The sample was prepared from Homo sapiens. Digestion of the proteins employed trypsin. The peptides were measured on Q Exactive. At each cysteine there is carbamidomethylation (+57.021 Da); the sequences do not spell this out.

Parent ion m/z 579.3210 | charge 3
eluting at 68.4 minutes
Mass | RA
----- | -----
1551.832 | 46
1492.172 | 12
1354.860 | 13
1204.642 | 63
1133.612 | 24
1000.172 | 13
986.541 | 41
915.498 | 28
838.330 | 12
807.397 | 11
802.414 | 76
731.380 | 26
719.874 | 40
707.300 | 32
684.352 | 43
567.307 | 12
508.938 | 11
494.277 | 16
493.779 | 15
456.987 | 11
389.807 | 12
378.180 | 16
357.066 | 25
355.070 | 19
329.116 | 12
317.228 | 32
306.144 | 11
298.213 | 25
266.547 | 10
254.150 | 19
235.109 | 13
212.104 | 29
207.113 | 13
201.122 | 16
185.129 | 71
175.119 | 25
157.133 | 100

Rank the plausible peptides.
ALLAYAFALAGNQDK(me)R (confidence 90%)

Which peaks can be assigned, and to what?
a2 (157.133) | y1 (175.119) | b2 (185.129) | AY-CO internal (207.113) | AY internal (235.109) | b3 (298.213) | AYA internal (306.144) | y2 (317.228) | y9 2+ (493.779) | y9 2+ M+1 (494.277) | y10 2+ (567.307) | y12 2+ (684.352) | y13 2+ (719.874) | y6 (731.380) | y7 (802.414) | y8 (915.498) | y9 (986.541) | y10 (1133.612) | y11 (1204.642) | y14 (1551.832)

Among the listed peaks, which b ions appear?
b2 and b3.